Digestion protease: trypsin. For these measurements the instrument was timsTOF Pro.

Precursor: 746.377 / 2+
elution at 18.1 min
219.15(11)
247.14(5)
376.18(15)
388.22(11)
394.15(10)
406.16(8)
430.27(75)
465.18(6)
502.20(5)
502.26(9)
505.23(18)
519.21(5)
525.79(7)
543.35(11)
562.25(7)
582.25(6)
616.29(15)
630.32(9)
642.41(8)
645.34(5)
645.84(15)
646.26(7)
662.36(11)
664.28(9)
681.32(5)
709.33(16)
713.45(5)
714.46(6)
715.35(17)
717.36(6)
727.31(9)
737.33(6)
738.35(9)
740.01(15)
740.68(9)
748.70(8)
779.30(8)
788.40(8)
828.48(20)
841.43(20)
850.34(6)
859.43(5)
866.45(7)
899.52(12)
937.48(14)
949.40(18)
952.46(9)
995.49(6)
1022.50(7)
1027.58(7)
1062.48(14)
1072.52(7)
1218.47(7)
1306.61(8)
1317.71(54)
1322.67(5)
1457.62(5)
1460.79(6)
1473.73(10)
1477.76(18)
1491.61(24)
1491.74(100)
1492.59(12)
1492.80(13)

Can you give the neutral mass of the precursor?
From (m/z − 1.00728) × 2 we get 1490.739 Da.

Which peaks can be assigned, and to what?
430.27 y4; 465.18 b4; 543.35 y5; 642.41 y6; 646.26 b6-H2O; 664.28 b6; 713.45 y7; 779.30 b7; 828.48 y8; 850.34 b8; 899.52 y9; 949.40 b9; 1027.58 y10; 1062.48 b10; 1491.74 parent

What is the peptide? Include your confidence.
#1 FGMEQADAVIPVSK (99%)

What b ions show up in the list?
b4, b6, b7, b8, b9 and b10.